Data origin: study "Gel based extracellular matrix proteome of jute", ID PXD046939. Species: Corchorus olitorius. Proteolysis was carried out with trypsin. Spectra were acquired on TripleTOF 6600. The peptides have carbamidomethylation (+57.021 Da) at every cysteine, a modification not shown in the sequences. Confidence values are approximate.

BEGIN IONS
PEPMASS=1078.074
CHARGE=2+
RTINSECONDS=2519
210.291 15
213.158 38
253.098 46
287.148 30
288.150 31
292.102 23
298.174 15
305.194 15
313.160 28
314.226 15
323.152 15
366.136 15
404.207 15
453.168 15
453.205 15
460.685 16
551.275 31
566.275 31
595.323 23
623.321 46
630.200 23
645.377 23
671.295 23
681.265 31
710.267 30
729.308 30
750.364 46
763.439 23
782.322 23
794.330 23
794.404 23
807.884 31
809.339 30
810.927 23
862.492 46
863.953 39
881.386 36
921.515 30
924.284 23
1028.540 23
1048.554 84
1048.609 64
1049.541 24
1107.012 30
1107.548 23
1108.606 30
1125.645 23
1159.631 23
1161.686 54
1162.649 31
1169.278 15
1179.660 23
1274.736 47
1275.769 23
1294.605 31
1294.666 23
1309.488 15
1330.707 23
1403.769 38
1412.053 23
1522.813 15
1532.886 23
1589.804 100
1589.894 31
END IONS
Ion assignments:
213.16  b(2)+
404.21  y(4)+
453.17  HGEE internal
551.28  y(5)+
566.28  b(5)+
595.32  a(6)+
623.32  b(6)+
763.44  y(7)+
862.49  y(8)+
863.95  y(16)++
881.39  b(8)+
1028.54  y(19)++
1048.55  y(10)+
1049.54  y(10)+ M+1
1107.55  b(10)+
1161.69  y(11)+
1274.74  y(12)+
1403.77  y(13)+
1532.89  y(14)+
1589.89  y(15)+
Top candidate: VITDHGEELIADVVLFATGR [0.99]
Mods: none
Formula: C96H155N25O31
Intensity explained: 37%
Bonds covered: 13 of 19
Protein's organism: Corchorus olitorius
Observed mass: 2154.133 Da
Order not shown by the fragments: T3-D4, A11-D12, V14-L15, A17-R20